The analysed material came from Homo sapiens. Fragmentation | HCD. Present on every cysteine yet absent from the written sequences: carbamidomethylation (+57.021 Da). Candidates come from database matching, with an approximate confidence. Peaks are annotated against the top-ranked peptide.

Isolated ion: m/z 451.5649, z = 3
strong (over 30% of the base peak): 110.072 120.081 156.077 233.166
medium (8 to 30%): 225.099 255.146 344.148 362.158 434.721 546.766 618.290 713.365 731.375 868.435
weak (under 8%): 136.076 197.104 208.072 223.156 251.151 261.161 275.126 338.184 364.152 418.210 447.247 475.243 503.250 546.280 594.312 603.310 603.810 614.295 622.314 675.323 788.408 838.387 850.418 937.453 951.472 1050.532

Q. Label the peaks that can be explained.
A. 110.072: immonium H, 120.081: immonium F, 136.076: immonium Y, 156.077: y1, 197.104: int. SH-CO, 223.156: int. HL-CO, 225.099: int. SH, 233.166: a2, 251.151: int. HL, 255.146: y2, 261.161: b2, 275.126: int. HH, 338.184: int. LSH, 344.148: int. SHH-H2O, 362.158: int. SHH, 364.152: int. AEY, 418.210: y3, 434.721: y7 2+, 475.243: int. LSHH, 503.250: y8 2+, 546.766: y9 2+, 603.310: y10 2+, 603.810: y10 2+ M+1, 618.290: y5, 622.314: b5, 713.365: y6-H2O, 731.375: y6, 850.418: y7-H2O, 868.435: y7

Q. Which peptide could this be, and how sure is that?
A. FLSHHLAEYVH
Certainty: secure

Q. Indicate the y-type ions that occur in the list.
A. y1, y2, y3, y5, y6, y7, y8, y9 and y10.

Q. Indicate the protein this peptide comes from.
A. Tripartite motif-containing protein 44 (TRIM44, Q96DX7), residues 52 to 62.

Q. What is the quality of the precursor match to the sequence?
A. The error is +4.1 ppm relative to the theoretical m/z of 451.5630.